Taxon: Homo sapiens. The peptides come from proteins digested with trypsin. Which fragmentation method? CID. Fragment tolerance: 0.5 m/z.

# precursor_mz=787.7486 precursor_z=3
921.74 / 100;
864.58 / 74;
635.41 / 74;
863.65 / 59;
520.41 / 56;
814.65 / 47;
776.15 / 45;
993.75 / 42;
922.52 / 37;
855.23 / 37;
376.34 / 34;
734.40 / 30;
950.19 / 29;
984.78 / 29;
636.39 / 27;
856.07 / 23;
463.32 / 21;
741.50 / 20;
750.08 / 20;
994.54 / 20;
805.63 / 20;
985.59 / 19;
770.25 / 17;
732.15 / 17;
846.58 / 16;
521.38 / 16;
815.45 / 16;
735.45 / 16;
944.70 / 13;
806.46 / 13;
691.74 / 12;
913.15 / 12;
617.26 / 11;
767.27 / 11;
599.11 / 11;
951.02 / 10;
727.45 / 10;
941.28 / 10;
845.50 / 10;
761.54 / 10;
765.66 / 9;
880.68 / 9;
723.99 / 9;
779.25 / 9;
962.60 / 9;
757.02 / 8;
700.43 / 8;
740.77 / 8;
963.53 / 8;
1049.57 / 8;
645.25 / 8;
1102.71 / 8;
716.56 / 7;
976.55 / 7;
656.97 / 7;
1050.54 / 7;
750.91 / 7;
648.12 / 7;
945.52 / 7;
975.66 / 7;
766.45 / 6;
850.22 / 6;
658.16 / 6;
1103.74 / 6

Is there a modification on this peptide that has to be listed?
Yes, the peptide bears a TMT 6/10/11-plex tag on K21.

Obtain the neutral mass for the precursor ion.
M = (m/z − 1.00728) × 3 = 2360.224 Da.

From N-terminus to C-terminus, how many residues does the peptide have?
21 amino acid residues.

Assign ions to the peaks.
376.34: y1, 463.32: y2, 520.41: y3, 635.41: y4, 734.40: y5, 863.65: y6, 962.60: y7, 1049.57: y8, 599.11: y9^2+, 656.97: b13^2+, 700.43: b14^2+, 750.08: b15^2+, 814.65: b16^2+, 921.74: b18^2+, 950.19: b19^2+, 993.75: b20^2+, 716.56: y5-H2O, 845.50: y6-H2O, 805.63: b16-H2O^2+, 855.23: b17-H2O^2+, 521.38: y3 isotope, 636.39: y4 isotope, 735.45: y5 isotope

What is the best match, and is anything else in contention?
VHTVVASNNGSVFSVEVDGSK(tmt)
Confidence: 0.99

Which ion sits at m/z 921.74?
Peak at m/z 921.74, assigned b18^2+: the first 18 residues (VHTVVASNNGSVFSVEVD), charge 2+.

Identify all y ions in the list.
y1, y2, y3, y4, y5, y6, y7, y8 and y9.

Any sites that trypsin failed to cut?
No, none.